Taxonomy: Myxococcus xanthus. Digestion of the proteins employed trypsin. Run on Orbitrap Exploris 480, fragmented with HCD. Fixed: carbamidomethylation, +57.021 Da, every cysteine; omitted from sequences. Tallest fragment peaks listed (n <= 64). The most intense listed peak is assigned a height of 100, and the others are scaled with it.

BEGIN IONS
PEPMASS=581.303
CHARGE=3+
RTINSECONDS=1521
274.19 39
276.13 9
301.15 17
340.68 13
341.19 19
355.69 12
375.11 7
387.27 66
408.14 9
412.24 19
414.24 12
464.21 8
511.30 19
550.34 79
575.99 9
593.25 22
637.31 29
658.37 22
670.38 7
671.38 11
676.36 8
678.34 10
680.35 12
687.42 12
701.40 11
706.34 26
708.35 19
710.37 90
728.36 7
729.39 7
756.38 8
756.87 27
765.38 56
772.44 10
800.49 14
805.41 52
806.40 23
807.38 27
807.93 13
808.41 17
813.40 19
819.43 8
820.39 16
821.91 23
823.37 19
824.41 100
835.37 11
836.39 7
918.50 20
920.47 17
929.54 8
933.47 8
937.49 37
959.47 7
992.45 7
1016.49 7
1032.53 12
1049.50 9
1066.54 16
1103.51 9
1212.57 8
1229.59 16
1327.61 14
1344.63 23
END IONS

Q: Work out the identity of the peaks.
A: 274.19 = y(2) +VR, 387.27 = y(3) +L, 550.34 = y(4) +Y, 710.37 = y(5) +C, 355.69 = y(5)++, 824.41 = y(6) +N, 937.49 = y(7) +L, 1066.54 = y(8) +E, 1229.59 = y(9) +Y, 1344.63 = y(10) +D, 765.38 = y(12)++ +GK, 821.91 = y(13)++ +L, 676.36 = b(6), 805.41 = b(7) +E, 918.50 = b(8) +L, 1032.53 = b(9) +N, 807.38 = y(6)-NH3, 920.47 = y(7)-NH3, 1049.50 = y(8)-NH3, 1212.57 = y(9)-NH3, 1327.61 = y(10)-NH3, 728.36 = y(11)-NH3++, 756.38 = y(12)-H2O++, 756.87 = y(12)-NH3++, 813.40 = y(13)-NH3++, 301.15 = int. GKD, 408.14 = int. DYE, 414.24 = int. LGKD, 464.21 = int. GKDY

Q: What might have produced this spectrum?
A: VLGKDYELNCYLVR
Certainty: very strong
Likely interfering peptide: FREFGADADLVHPDEVSGDDAFVAHGK, charge 5, m/z 581.07; its peaks: 341.19 = y(3), 511.30 = y(5), 637.31 = b(5), 658.37 = y(6), 708.35 = b(6), 823.37 = b(7), 1103.51 = y(11)